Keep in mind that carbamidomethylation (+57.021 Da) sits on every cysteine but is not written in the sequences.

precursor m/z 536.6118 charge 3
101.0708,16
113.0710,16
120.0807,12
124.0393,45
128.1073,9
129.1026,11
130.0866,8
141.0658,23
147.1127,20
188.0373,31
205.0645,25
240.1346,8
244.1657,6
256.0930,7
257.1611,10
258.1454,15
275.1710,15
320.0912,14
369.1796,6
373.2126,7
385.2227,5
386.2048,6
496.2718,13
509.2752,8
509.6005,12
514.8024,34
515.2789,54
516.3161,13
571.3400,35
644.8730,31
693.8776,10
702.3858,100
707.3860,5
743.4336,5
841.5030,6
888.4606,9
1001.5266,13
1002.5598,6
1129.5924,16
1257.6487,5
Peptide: GM(+15.99)DFIGRDALLQQK
Reliability: very high
Next best: none
Mods: oxidation on M2
Calculated mass: 1606.8137 Da
Precursor mass error: -0.1 ppm
Backbone bonds with an ion: 7 of 13
Residues whose order the peaks leave open: G1-M2, G6-L10, L11-Q12
Fragment assignments:
ion	m/z
Imm-Q	101.07
Imm-F	120.08
y1-H2O	129.10
y1-NH3	130.09
b2-CH4SO	141.07
y1	147.11
b2	205.06
b3-CH4SO	256.09
y2-H2O	257.16
y2-NH3	258.15
y2	275.17
b3	320.09
y3-H2O	385.22
y3-NH3	386.20
y9 2+	514.80
precursor-CH4SO 3+	515.28
y4	516.32
y10 2+	571.34
y11 2+	644.87
y12-NH3 2+	693.88
y12 2+	702.39

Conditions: Organism: Homo sapiens. Enzyme used for proteolysis: trypsin. Dissociation method: HCD.